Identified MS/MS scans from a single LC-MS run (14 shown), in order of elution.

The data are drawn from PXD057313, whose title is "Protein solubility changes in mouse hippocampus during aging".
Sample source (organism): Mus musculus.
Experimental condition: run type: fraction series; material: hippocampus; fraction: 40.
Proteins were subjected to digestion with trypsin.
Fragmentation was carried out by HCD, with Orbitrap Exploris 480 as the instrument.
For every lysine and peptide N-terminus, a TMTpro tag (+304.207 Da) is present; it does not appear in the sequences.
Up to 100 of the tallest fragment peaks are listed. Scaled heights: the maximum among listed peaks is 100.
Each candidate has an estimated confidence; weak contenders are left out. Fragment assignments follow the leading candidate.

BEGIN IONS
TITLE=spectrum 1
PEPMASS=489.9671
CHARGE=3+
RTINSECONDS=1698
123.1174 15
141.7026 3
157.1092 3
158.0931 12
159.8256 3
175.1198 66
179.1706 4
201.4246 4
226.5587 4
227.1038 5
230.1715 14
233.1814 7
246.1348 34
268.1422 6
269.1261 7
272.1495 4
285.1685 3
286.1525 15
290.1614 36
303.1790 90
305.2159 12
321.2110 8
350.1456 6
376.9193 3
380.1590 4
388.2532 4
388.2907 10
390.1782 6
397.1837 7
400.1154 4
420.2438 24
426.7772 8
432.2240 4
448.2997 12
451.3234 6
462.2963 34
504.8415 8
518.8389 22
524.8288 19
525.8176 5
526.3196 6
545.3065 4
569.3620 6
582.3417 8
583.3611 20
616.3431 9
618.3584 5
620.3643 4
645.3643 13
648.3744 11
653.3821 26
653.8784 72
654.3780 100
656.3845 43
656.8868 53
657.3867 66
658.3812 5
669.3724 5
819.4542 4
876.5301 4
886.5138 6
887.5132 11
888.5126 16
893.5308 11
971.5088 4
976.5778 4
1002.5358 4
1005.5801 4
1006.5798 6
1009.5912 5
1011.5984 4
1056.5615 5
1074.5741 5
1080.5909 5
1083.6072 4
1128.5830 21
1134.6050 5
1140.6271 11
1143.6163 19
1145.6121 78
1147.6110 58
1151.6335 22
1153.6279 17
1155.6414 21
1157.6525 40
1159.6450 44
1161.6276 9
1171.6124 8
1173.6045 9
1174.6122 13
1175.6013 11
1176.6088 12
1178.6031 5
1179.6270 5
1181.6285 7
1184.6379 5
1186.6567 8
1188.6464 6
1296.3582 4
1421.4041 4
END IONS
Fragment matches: 175.1198 is y1; 303.1790 is y2; 432.2240 is y3; 545.3065 is y4; 616.3431 is y5; 524.8288 is y6(2+); 420.2438 is b1; 426.7772 is b2(2+); 462.2963 is b3(2+); 518.8389 is b4(2+); 583.3611 is b5(2+); 157.1092 is y1-H2O; 158.0931 is y1-NH3; 285.1685 is y2-H2O; 286.1525 is y2-NH3; 305.2159 is cleaved tag
Candidates, best first:
1. DKALEQR (high)

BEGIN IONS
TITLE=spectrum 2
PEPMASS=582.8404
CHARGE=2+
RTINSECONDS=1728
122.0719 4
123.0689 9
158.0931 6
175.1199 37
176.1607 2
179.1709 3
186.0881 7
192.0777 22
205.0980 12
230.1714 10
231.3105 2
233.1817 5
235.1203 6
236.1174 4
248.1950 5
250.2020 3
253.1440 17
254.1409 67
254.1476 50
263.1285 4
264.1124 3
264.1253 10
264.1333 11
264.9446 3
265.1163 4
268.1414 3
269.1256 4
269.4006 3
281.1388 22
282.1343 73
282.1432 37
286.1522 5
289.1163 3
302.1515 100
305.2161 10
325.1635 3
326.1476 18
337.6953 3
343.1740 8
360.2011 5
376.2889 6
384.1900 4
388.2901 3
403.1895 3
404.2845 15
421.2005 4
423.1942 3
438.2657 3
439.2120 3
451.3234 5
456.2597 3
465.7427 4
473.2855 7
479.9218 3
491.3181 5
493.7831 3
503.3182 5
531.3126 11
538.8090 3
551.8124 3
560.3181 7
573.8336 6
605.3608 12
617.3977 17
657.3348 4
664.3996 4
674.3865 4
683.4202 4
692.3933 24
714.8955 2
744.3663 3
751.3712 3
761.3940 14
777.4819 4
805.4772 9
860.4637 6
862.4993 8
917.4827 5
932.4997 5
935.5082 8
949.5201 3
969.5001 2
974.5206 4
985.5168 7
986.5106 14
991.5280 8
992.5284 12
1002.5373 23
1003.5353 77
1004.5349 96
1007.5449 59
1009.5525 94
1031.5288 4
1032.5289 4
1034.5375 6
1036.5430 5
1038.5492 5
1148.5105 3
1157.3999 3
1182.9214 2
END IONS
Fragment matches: 175.1199 is y1; 360.2011 is y3; 473.2855 is y4; 560.3181 is y5; 761.3940 is y7; 404.2845 is b1; 491.3181 is b2; 605.3608 is b3; 692.3933 is b4; 805.4772 is b5; 862.4993 is b6; 158.0931 is y1-NH3; 286.1522 is y2-NH3; 343.1740 is y3-NH3; 456.2597 is y4-NH3; 657.3348 is y6-NH3; 744.3663 is y7-NH3; 674.3865 is b4-H2O; 376.2889 is a1; 664.3996 is a4; 777.4819 is a5; 573.8336 is precursor-H2O(2+); 305.2161 is cleaved tag
Candidates, best first:
1. VSNSLGQR (fairly high)

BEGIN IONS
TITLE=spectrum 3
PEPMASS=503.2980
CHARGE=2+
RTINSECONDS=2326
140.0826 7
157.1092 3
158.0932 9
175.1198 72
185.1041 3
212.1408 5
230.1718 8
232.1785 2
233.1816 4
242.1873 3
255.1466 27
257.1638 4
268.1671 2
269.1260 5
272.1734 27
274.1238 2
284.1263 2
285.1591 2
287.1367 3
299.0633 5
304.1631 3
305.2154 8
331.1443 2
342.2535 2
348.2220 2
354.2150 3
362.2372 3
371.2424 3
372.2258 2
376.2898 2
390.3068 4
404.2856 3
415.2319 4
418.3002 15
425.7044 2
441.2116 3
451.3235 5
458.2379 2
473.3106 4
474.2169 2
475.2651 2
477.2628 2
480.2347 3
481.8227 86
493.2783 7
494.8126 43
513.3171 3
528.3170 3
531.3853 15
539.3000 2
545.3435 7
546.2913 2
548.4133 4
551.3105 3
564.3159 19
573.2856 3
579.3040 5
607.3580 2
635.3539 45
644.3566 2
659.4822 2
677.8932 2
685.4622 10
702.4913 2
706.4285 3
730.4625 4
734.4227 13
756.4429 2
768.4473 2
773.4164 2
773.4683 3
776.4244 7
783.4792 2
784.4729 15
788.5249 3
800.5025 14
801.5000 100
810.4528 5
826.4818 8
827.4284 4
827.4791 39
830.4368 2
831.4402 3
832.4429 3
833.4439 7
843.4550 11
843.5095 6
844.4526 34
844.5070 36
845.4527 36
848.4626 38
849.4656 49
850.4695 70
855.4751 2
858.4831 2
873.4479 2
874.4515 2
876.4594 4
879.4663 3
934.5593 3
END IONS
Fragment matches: 175.1198 is y1; 272.1734 is y2; 371.2424 is y3; 513.3171 is y5; 257.1638 is y5(2+); 644.3566 is y6; 362.2372 is b1; 493.2783 is b2; 564.3159 is b3; 635.3539 is b4; 734.4227 is b5; 157.1092 is y1-H2O; 158.0932 is y1-NH3; 255.1466 is y2-NH3; 354.2150 is y3-NH3; 475.2651 is b2-H2O; 607.3580 is a4; 706.4285 is a5; 268.1671 is AVP internal; 274.1238 is MAA internal; 305.2154 is cleaved tag
Candidates, best first:
1. GMAAVPR (high)

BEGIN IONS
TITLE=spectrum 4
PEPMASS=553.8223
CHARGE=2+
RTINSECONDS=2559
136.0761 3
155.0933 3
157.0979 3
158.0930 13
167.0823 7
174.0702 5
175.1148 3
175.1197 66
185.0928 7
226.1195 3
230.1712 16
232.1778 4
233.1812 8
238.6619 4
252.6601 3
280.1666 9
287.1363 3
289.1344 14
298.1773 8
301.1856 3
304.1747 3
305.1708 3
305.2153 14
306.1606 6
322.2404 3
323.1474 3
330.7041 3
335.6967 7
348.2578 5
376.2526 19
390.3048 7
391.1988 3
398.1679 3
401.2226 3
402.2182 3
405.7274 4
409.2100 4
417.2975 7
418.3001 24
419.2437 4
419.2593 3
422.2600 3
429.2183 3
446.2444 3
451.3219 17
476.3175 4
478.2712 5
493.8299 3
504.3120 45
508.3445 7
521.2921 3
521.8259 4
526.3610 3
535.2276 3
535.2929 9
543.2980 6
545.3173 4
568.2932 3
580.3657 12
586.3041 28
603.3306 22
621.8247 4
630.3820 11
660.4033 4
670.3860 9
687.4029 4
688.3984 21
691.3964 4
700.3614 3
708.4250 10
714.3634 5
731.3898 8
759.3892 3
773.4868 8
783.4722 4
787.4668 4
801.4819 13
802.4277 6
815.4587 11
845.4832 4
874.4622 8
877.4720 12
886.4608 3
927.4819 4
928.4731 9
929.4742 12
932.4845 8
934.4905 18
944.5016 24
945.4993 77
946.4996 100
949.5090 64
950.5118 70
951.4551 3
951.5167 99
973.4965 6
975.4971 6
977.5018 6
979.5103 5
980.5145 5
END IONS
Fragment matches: 175.1197 is y1; 306.1606 is y2; 419.2437 is y3; 603.3306 is y5; 731.3898 is y6; 376.2526 is b1; 504.3120 is b2; 688.3984 is b4; 801.4819 is b5; 158.0930 is y1-NH3; 289.1344 is y2-NH3; 402.2182 is y3-NH3; 586.3041 is y5-NH3; 714.3634 is y6-NH3; 670.3860 is b4-H2O; 783.4722 is b5-H2O; 348.2578 is a1; 476.3175 is a2; 660.4033 is a4; 773.4868 is a5; 280.1666 is PSL-H2O internal; 298.1773 is PSL internal; 429.2183 is PSLM internal; 305.2153 is cleaved tag
Candidates, best first:
1. AQPSLMR (fairly high)
Likely co-fragmented peptide: LPDGQHQEK (3+), giving 451.3219 is y1; 580.3657 is y2; 630.3820 is b3; 687.4029 is b4; 708.4250 is y3; 815.4587 is b5; 845.4832 is y4

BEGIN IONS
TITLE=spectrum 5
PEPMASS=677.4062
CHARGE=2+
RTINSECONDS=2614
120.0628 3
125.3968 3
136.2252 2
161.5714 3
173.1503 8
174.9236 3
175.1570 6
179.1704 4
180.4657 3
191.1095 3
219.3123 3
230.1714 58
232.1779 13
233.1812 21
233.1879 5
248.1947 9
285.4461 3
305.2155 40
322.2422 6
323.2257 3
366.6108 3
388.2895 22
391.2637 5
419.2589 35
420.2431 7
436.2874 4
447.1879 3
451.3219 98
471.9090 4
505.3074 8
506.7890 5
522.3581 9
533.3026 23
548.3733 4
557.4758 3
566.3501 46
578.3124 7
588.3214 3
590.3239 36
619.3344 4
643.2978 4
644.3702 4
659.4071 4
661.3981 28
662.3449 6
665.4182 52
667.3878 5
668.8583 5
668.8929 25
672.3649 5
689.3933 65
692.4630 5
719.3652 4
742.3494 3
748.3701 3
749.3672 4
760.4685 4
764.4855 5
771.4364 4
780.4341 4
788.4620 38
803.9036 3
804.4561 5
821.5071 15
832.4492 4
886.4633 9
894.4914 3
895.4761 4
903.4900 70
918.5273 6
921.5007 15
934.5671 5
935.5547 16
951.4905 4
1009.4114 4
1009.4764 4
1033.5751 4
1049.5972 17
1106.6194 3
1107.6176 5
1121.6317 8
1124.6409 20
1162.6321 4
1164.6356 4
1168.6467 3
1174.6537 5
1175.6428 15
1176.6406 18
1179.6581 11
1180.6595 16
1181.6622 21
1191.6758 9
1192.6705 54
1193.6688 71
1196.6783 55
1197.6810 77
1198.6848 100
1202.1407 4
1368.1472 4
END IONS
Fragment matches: 451.3219 is y1; 566.3501 is y2; 665.4182 is y3; 764.4855 is y4; 821.5071 is y5; 935.5547 is y6; 419.2589 is b1; 533.3026 is b2; 590.3239 is b3; 689.3933 is b4; 788.4620 is b5; 903.4900 is b6; 918.5273 is y6-NH3; 672.3649 is b4-NH3; 771.4364 is b5-NH3; 886.4633 is b6-NH3; 391.2637 is a1; 505.3074 is a2; 661.3981 is a4; 760.4685 is a5; 668.8929 is precursor-NH3(2+); 305.2155 is cleaved tag
Candidates, best first:
1. NNGVVDK (high)
Likely co-fragmented peptide: DQNGLAK (2+), giving 522.3581 is y2; 662.3449 is b3; 692.4630 is y4; 719.3652 is b4; 832.4492 is b5; 934.5671 is y6

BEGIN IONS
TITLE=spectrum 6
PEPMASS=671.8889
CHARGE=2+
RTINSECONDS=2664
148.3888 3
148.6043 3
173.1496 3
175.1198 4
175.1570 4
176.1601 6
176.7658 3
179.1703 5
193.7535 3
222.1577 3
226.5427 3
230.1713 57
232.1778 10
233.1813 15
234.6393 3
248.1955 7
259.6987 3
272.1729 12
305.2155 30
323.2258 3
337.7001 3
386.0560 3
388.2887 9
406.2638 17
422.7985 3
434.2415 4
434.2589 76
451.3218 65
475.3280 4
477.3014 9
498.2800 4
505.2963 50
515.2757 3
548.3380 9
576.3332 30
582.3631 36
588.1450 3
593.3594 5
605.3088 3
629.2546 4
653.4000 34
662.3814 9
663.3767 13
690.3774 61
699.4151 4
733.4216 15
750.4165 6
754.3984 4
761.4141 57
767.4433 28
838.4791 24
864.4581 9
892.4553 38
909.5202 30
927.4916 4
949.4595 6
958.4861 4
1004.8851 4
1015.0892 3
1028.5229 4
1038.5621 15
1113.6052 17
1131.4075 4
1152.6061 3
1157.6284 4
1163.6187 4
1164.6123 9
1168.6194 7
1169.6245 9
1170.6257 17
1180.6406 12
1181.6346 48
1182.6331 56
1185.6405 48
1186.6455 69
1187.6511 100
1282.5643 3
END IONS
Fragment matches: 451.3218 is y1; 582.3631 is y2; 653.4000 is y3; 767.4433 is y4; 838.4791 is y5; 909.5202 is y6; 434.2589 is b1; 505.2963 is b2; 576.3332 is b3; 690.3774 is b4; 761.4141 is b5; 892.4553 is b6; 750.4165 is y4-NH3; 406.2638 is a1; 477.3014 is a2; 548.3380 is a3; 662.3814 is a4; 733.4216 is a5; 864.4581 is a6; 663.3767 is precursor-NH3(2+); 305.2155 is cleaved tag
Candidates, best first:
1. EAANAMK (high)

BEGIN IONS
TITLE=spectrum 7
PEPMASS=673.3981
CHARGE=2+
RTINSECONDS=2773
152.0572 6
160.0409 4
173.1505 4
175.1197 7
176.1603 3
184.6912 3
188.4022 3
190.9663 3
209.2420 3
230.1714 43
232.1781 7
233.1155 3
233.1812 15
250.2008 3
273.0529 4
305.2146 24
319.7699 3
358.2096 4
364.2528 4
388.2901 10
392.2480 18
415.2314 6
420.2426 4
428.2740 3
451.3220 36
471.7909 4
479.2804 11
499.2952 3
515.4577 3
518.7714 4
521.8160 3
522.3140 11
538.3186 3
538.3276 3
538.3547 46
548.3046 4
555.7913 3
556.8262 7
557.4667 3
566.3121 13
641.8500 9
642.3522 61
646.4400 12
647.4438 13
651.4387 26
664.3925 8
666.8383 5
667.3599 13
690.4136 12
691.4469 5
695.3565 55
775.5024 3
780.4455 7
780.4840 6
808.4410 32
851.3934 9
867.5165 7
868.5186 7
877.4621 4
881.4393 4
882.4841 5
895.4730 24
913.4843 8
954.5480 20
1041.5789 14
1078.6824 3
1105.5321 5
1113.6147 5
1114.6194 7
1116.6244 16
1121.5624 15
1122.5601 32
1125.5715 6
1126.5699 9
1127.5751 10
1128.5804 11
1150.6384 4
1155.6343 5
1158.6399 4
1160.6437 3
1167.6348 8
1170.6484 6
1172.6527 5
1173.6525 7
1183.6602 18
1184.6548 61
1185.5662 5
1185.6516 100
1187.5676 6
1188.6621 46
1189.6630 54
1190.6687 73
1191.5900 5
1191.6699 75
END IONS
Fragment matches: 451.3220 is y1; 538.3547 is y2; 651.4387 is y3; 780.4840 is y4; 867.5165 is y5; 954.5480 is y6; 392.2480 is b1; 479.2804 is b2; 566.3121 is b3; 695.3565 is b4; 808.4410 is b5; 895.4730 is b6; 548.3046 is b3-H2O; 877.4621 is b6-H2O; 364.2528 is a1; 538.3186 is a3; 667.3599 is a4; 780.4455 is a5; 664.3925 is precursor-H2O(2+); 305.2146 is cleaved tag; 868.5186 is y5 iso1
Candidates, best first:
1. SSSELSK (high)

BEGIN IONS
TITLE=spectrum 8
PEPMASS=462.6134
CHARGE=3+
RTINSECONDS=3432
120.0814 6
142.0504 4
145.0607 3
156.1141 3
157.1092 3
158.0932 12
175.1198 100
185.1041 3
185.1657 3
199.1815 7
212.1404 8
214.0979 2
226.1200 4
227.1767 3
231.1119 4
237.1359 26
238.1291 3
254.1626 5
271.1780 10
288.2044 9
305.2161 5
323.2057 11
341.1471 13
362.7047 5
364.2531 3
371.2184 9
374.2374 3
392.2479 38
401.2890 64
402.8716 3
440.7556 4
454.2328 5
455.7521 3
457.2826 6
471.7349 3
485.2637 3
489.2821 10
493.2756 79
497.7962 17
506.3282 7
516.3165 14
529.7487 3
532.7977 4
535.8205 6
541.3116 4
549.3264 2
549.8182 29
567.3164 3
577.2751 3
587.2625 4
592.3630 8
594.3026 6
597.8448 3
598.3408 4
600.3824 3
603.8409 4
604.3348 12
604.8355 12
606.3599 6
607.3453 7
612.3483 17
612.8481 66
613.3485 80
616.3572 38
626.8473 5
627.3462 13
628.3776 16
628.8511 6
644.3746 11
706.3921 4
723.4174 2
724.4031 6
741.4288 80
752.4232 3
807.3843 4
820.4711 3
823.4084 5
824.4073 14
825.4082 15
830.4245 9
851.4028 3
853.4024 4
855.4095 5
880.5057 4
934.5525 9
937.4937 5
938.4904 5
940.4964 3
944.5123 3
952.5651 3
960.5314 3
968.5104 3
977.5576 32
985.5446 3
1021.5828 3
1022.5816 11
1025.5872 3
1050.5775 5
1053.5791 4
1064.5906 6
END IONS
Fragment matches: 175.1198 is y1; 288.2044 is y2; 401.2890 is y3; 516.3165 is y4; 644.3746 is y5; 741.4288 is y6; 371.2184 is y6(2+); 497.7962 is y8(2+); 392.2479 is b1; 323.2057 is b3(2+); 985.5446 is b6; 493.2756 is b6(2+); 549.8182 is b7(2+); 606.3599 is b8(2+); 157.1092 is y1-H2O; 158.0932 is y1-NH3; 271.1780 is y2-NH3; 627.3462 is y5-NH3; 723.4174 is y6-H2O; 724.4031 is y6-NH3; 362.7047 is y6-NH3(2+); 880.5057 is y7-NH3; 440.7556 is y7-NH3(2+); 977.5576 is y8-NH3; 489.2821 is y8-NH3(2+); 628.3776 is b3-NH3; 968.5104 is b6-NH3; 597.8448 is b8-NH3(2+); 364.2531 is a1; 199.1815 is LI-CO internal; 226.1200 is PQ internal; 227.1767 is LI internal; 254.1626 is PR internal; 341.1471 is PQD internal; 454.2328 is PQDL internal; 567.3164 is PQDLI internal; 594.3026 is PRPQD internal; 305.2161 is cleaved tag; 598.3408 is b8-NH3(2+) iso1
Candidates, best first:
1. SPRPQDLIR (high)

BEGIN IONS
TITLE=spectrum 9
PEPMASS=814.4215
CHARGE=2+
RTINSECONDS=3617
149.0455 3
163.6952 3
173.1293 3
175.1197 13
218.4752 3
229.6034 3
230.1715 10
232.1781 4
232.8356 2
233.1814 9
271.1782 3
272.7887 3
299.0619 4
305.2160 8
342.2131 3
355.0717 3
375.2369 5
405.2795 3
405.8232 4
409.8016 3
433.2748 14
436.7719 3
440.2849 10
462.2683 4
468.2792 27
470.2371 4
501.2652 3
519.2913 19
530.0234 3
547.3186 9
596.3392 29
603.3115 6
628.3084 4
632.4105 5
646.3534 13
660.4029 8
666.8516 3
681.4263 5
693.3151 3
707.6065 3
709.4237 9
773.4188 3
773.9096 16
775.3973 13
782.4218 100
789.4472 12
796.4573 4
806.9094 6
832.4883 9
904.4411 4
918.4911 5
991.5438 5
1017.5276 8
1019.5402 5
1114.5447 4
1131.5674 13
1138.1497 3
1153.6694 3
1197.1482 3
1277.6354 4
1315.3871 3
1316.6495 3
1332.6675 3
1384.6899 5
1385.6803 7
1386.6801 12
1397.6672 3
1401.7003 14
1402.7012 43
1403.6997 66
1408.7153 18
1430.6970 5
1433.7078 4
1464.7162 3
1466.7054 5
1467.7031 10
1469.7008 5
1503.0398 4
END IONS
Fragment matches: 175.1197 is y1; 375.2369 is y3; 462.2683 is y4; 433.2748 is b1; 547.3186 is b2; 660.4029 is b3; 789.4472 is b4; 918.4911 is b5; 1019.5402 is b6; 271.1782 is y2-NH3; 646.3534 is y6-CH4SO; 775.3973 is y7-CH4SO; 904.4411 is y8-CH4SO; 1017.5276 is y9-CH4SO; 1131.5674 is y10-CH4SO; 405.2795 is a1; 632.4105 is a3; 991.5438 is a6; 782.4218 is precursor-CH4SO(2+); 305.2160 is cleaved tag
Candidates, best first:
1. QNLEETM(ox)SSLR (fairly high)

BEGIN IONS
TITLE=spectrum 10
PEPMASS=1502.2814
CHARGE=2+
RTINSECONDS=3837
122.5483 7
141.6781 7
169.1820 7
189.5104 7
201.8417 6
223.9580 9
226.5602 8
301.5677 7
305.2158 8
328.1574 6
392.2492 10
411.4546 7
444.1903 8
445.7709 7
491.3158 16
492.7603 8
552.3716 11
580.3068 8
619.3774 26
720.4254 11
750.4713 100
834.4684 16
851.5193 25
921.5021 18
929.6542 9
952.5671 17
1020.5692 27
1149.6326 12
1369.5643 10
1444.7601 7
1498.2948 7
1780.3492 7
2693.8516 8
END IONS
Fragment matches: 552.3716 is y2; 750.4713 is y4; 851.5193 is y5; 952.5671 is y6; 392.2492 is b1; 491.3158 is b2; 619.3774 is b3; 720.4254 is b4; 834.4684 is b5; 921.5021 is b6; 1020.5692 is b7; 305.2158 is cleaved tag
Candidates, best first:
1. SVQTNSVQNQGSSSQNTTTPTTK (high)

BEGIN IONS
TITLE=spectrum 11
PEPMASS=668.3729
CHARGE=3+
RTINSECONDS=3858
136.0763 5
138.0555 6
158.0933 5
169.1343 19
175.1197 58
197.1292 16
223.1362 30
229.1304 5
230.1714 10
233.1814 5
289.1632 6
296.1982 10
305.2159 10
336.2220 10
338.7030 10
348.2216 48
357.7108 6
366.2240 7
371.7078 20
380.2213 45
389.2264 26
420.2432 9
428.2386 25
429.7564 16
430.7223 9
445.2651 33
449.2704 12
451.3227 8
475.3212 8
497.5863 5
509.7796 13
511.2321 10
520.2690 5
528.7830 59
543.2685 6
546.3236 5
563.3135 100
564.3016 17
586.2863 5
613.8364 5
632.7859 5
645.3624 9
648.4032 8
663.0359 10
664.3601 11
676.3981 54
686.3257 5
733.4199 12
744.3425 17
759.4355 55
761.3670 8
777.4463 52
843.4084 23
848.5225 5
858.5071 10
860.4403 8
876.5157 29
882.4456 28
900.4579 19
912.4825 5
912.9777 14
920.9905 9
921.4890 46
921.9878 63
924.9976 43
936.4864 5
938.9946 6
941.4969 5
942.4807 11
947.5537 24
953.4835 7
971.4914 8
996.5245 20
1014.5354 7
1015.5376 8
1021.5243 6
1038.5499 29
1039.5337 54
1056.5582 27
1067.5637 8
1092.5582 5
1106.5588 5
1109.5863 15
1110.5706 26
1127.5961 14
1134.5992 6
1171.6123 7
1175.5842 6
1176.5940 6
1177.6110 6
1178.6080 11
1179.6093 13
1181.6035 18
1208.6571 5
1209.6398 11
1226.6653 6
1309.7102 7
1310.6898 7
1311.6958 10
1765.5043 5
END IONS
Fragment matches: 175.1197 is y1; 445.2651 is y3; 223.1362 is y3(2+); 761.3670 is y6; 860.4403 is y7; 430.7223 is y7(2+); 1056.5582 is y9; 528.7830 is y9(2+); 1127.5961 is y10; 564.3016 is y10(2+); 1226.6653 is y11; 613.8364 is y11(2+); 664.3601 is y12(2+); 449.2704 is b2; 563.3135 is b3; 676.3981 is b4; 777.4463 is b5; 876.5157 is b6; 947.5537 is b7; 158.0933 is y1-NH3; 428.2386 is y3-NH3; 543.2685 is y4-NH3; 744.3425 is y6-NH3; 843.4084 is y7-NH3; 941.4969 is y8-H2O; 942.4807 is y8-NH3; 1038.5499 is y9-H2O; 1039.5337 is y9-NH3; 520.2690 is y9-NH3(2+); 1109.5863 is y10-H2O; 1110.5706 is y10-NH3; 1208.6571 is y11-H2O; 1209.6398 is y11-NH3; 1309.7102 is y12-H2O; 1310.6898 is y12-NH3; 759.4355 is b5-H2O; 858.5071 is b6-H2O; 648.4032 is a4; 848.5225 is a6; 169.1343 is PV-CO internal; 197.1292 is PV internal; 296.1982 is PVV internal; 305.2159 is cleaved tag; 1311.6958 is y12-NH3 iso1
Candidates, best first:
1. GSNLTVAPVVNSDNRR (high)

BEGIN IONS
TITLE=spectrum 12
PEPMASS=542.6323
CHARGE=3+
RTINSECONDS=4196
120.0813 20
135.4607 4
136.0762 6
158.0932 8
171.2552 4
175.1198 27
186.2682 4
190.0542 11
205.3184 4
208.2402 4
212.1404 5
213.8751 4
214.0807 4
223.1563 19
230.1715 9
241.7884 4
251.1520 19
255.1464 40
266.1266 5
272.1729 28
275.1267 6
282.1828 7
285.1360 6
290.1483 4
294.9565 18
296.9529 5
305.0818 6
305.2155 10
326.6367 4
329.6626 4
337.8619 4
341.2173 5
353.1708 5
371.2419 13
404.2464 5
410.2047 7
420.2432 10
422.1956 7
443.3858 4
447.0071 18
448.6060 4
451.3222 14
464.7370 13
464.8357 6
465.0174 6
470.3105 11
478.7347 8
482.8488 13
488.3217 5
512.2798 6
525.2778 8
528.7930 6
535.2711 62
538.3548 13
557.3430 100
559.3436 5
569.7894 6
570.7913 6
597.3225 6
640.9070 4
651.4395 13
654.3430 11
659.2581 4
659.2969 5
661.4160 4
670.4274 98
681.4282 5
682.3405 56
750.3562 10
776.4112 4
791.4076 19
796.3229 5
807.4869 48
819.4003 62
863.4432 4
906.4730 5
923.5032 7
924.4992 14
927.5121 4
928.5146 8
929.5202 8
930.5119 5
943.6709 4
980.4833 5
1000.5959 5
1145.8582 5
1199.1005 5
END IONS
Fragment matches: 175.1198 is y1; 272.1729 is y2; 371.2419 is y3; 470.3105 is y4; 557.3430 is y5; 670.4274 is y6; 807.4869 is y7; 404.2464 is y7(2+); 420.2432 is b1; 535.2711 is b2; 682.3405 is b3; 819.4003 is b4; 410.2047 is b4(2+); 478.7347 is b5(2+); 158.0932 is y1-NH3; 255.1464 is y2-NH3; 927.5121 is y8-NH3; 569.7894 is b7-H2O(2+); 654.3430 is a3; 791.4076 is a4; 223.1563 is HL-CO internal; 251.1520 is HL internal; 275.1267 is HH internal; 285.1360 is FH internal; 422.1956 is FHH internal; 120.0813 is imm(F); 305.2155 is cleaved tag
Candidates, best first:
1. DDFHHLSVVPR (high)

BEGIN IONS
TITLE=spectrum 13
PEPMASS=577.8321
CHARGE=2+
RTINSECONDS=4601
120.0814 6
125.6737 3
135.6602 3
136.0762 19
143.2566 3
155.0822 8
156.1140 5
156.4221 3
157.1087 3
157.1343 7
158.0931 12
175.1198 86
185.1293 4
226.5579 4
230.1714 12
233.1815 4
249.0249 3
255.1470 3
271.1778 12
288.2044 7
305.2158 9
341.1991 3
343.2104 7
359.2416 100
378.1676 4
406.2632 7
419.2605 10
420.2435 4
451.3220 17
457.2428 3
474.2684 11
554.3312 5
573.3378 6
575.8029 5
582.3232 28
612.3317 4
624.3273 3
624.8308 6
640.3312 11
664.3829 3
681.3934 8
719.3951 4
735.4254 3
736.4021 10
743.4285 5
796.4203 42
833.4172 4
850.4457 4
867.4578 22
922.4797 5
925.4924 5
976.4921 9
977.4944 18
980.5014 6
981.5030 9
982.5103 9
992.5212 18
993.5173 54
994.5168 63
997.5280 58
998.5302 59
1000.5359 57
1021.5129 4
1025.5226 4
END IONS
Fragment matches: 175.1198 is y1; 288.2044 is y2; 359.2416 is y3; 474.2684 is y4; 573.3378 is y5; 736.4021 is y6; 419.2605 is b1; 582.3232 is b2; 681.3934 is b3; 796.4203 is b4; 867.4578 is b5; 157.1087 is y1-H2O; 158.0931 is y1-NH3; 271.1778 is y2-NH3; 457.2428 is y4-NH3; 554.3312 is a2; 157.1343 is AL-CO internal; 185.1293 is AL internal; 378.1676 is YVD internal; 136.0762 is imm(Y); 305.2158 is cleaved tag
Candidates, best first:
1. NYVDALR (high)

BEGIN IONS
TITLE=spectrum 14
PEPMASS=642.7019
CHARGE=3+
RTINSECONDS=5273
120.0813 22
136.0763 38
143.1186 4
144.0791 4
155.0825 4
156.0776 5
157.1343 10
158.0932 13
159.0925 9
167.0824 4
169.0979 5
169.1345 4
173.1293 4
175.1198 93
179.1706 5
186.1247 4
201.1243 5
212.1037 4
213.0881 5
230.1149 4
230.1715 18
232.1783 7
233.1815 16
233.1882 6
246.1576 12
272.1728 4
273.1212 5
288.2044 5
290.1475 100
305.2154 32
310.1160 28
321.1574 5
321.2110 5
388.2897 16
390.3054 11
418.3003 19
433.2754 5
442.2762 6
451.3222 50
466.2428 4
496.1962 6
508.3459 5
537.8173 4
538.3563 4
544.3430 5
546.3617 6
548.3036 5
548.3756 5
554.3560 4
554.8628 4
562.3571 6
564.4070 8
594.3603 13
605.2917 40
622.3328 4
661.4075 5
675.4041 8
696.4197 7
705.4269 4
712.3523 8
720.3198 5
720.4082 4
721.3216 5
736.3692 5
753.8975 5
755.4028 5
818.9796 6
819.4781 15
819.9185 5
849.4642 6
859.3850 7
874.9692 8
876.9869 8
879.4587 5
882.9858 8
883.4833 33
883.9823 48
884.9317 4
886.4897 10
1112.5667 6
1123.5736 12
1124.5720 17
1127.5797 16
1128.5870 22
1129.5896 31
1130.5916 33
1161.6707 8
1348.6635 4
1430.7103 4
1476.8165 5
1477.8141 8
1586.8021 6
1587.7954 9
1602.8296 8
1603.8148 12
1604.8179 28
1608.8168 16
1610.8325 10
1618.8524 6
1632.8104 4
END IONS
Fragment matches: 175.1198 is y1; 290.1475 is y2; 605.2917 is y5; 720.3198 is y6; 418.3003 is b1; 546.3617 is b2; 675.4041 is b3; 554.3560 is b4(2+); 661.4075 is b6(2+); 818.9796 is b9(2+); 158.0932 is y1-NH3; 273.1212 is y2-NH3; 390.3054 is a1; 305.2154 is cleaved tag; 554.8628 is b4(2+) iso1
Candidates, best first:
1. IQEKVDSIDDR (high)